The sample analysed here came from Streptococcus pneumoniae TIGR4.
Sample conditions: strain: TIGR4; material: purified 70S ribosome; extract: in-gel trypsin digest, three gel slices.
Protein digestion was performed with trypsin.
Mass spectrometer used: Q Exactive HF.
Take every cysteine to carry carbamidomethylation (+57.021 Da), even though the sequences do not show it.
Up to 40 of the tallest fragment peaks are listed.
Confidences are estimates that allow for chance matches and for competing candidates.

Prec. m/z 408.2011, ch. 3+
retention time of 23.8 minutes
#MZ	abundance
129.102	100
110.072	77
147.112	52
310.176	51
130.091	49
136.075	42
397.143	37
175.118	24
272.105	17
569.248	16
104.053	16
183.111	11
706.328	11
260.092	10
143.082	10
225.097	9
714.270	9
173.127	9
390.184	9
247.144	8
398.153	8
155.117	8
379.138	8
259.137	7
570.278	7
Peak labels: 147.112 = y(1), 310.176 = y(2), 569.248 = y(5), 706.328 = y(6), 129.102 = y(1)-18, 183.111 = b(2)-17, 225.097 = internal HS, 104.053 = M immonium, 110.072 = H immonium, 136.075 = Y immonium
Putative peptide: KASMVHSGDYK [fairly high]
Modified residues: none | Chemical formula: C52H83N15O17S | Calculated monoisotopic mass: 1221.5812 Da | Precursor error: +0.2 ppm | Explained intensity: 64% | Cleavages seen: 4 of 10 | Protein match: Large ribosomal subunit protein bL35 (rpmI, P66278) | Organism: Streptococcus pneumoniae | Neutral mass: 1221.581 Da